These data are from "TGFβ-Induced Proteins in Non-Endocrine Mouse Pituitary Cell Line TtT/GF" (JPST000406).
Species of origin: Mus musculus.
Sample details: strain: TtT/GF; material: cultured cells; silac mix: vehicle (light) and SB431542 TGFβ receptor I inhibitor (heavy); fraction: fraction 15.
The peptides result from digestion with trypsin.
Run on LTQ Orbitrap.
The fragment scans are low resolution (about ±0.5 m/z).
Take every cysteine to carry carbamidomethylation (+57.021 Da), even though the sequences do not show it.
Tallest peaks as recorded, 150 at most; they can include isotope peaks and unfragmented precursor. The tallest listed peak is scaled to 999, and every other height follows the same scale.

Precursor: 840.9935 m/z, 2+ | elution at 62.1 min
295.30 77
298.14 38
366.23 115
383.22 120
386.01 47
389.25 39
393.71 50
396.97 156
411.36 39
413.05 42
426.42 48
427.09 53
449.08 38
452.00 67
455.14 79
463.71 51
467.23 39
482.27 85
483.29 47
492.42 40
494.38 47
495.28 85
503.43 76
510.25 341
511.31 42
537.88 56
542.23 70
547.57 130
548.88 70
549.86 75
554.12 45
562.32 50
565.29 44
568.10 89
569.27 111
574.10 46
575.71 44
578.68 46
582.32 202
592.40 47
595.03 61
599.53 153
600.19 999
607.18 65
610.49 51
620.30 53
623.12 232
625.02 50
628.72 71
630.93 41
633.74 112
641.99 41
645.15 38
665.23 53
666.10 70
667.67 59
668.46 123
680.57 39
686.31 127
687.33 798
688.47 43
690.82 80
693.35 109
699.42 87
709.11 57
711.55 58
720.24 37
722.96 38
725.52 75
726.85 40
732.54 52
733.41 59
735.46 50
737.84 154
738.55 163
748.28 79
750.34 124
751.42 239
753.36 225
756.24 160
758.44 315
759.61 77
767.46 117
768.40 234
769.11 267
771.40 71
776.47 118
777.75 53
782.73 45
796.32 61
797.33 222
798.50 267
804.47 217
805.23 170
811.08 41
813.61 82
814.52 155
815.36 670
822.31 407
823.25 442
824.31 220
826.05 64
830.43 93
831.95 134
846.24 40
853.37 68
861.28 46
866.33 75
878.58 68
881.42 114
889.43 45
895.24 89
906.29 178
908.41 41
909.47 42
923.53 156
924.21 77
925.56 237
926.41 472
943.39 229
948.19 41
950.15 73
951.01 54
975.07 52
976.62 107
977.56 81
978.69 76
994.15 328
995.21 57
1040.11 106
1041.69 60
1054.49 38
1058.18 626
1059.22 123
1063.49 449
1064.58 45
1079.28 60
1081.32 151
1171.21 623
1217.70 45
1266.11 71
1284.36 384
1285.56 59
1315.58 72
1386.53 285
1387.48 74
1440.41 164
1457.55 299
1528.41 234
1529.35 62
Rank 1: VALLLLDQGASPHAAAK(+6.02), very high
Matched intensity: 42%
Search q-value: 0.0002
Source protein: Ankyrin-3 (Ank3, G5E8K5)
Protein positions: 596-612
Taxon: Mus musculus
Assignments:
y4 366.23
y6 600.19
y7 687.33
y8 758.44
y9 815.36
y10 943.39
y11 1058.18
y12 1171.21
y13 1284.36
y14++ 699.42
b4 396.97
b5 510.25
b6 623.12
b8 866.33
b10 994.15
b11 1081.32
b13 1315.58
b14 1386.53
b15 1457.55
b7-H2O 720.24
b9-NH3 906.29
b11-H2O 1063.49
b15-NH3 1440.41
a5 482.27
prec-H2O++ 831.95
b5 isotope 511.31
y7 isotope 688.47
y8 isotope 759.61
b10 isotope 995.21
y11 isotope 1059.22
b11-H2O isotope 1064.58
b14 isotope 1387.48